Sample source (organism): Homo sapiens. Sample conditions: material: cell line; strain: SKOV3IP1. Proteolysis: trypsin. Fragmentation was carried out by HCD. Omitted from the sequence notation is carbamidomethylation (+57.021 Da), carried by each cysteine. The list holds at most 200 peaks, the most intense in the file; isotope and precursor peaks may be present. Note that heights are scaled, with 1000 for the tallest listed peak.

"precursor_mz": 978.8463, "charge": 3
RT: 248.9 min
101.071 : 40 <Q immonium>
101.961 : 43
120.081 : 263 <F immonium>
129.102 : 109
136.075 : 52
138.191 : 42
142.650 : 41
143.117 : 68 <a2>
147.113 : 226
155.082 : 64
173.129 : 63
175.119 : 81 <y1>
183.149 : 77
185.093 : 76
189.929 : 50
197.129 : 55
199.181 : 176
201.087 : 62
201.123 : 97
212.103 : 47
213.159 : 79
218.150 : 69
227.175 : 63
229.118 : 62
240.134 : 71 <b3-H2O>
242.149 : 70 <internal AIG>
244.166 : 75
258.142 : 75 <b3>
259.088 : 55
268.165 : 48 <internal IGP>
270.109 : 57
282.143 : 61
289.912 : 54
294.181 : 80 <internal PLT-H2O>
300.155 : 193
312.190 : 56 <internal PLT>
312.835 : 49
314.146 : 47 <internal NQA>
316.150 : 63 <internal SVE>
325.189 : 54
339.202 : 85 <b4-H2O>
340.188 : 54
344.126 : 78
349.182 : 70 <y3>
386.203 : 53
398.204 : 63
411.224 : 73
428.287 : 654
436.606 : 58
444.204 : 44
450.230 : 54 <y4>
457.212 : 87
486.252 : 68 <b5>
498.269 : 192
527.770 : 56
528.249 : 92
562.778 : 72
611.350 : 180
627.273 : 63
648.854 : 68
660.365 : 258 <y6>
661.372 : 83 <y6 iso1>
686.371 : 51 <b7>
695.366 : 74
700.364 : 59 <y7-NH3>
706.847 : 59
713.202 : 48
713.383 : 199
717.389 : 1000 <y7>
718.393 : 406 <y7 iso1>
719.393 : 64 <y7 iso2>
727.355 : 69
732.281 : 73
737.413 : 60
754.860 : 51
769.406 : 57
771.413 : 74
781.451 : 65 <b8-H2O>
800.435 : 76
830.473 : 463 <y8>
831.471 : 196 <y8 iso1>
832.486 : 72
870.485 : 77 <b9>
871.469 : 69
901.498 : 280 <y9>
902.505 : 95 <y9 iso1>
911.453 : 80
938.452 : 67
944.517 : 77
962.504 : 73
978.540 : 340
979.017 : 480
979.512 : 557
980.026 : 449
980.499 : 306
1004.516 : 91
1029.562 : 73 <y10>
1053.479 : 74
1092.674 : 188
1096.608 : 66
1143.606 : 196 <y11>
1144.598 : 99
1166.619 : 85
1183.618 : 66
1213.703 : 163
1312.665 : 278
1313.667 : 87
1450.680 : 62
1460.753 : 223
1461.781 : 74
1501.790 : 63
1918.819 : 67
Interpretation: AVSVESLLAFSGLSADMLNQAIGPLTSSR (prob. 0.90)
Formula: C127H212N34O43S | Monoisotopic mass: 2933.5168 Da | Precursor mass error: +0.1 ppm | Explained intensity: 34% | Protein match: Cullin-7 (CUL7, Q14999) | Position in protein: 1481-1509